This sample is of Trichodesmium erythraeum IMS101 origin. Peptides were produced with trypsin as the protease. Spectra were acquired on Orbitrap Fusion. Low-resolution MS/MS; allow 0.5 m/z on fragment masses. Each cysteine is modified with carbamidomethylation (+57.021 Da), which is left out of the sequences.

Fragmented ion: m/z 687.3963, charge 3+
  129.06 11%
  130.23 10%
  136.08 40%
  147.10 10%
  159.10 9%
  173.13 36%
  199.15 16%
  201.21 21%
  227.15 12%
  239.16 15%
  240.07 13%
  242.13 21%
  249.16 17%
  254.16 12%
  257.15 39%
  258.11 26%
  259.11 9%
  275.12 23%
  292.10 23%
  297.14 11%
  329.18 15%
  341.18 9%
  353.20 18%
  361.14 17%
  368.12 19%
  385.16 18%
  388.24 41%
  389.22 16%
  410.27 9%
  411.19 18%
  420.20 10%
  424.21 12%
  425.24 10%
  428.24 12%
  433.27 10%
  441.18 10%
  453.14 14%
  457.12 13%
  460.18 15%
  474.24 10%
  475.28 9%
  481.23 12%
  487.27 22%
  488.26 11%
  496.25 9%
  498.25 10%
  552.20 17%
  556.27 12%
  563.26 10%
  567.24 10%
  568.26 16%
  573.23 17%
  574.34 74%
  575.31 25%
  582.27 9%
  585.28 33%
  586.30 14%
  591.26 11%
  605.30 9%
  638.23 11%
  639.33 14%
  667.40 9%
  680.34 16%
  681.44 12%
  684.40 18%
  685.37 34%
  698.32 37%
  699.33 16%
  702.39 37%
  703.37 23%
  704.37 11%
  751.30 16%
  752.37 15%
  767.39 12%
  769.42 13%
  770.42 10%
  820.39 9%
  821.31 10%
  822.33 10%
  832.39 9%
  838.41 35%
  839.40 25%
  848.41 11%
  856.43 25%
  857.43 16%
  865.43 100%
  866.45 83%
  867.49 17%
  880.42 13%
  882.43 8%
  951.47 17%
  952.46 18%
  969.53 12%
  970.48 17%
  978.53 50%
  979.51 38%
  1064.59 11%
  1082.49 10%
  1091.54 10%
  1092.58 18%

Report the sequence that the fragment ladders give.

Precursor m/z = 687.3963, charge = 3+, neutral mass = 2059.167 Da.

Beginning at water plus a proton (19.018), read the y ions from the C-terminus:
y1 147.10: +128.08 = K/Q
y2 275.12: +128.02 = K/Q
y3 388.24: +113.12 = L/I
y4 487.27: +99.03 = V
y5 574.34: +87.07 = S
y6 702.39: +128.05 = K/Q
y7 865.43: +163.04 = Y
y8 978.53: +113.10 = L/I
y9 1091.54: +113.01 = L/I
Step from the last y ion to MH+: 968.63 = an unread stretch

b series, read from the N-terminus, beginning at a proton (1.007):
b ion 329.18: +328.17 = an unread stretch
b ion 457.12: +127.94 = K/Q
b ion 585.28: +128.16 = K/Q
b ion 698.32: +113.04 = L/I
b ion 769.42: +71.10 = A
b ion 856.43: +87.01 = S
b ion 969.53: +113.10 = L/I

That gives {328.17}(K/Q)(K/Q)LASLLLY(K/Q)SVL(K/Q)(K/Q); these steps do not settle the rest. L = Leu or Ile.

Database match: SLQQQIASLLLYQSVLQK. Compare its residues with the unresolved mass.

328.17 = SLQ (calculated 328.175)
Its calculated mass is 2059.168 Da, and the precursor gives 2059.167.

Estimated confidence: high
Annotation: y1-H2O at 129.06, immonium Y at 136.08, y1 at 147.10, a2 at 173.13, y2-H2O at 257.15, y2 at 275.12, b3 at 329.18, y3 at 388.24, b4 at 457.12, y4 at 487.27, y5-H2O at 556.27, b5-H2O at 567.24, b5-NH3 at 568.26, y5 at 574.34, y5+i at 575.31, b5 at 585.28, b5+i at 586.30, b6-H2O or b12²⁺ at 680.34, y6-H2O at 684.40, y6-NH3 at 685.37, b6 at 698.32, b6+i at 699.33, y6 at 702.39, b7 at 769.42, b8-H2O at 838.41, y7-NH3 at 848.41, b8 at 856.43, b8+i at 857.43, y7 at 865.43, b9 at 969.53, y8 at 978.53, y8+i at 979.51, b10-H2O at 1064.59, y9 at 1091.54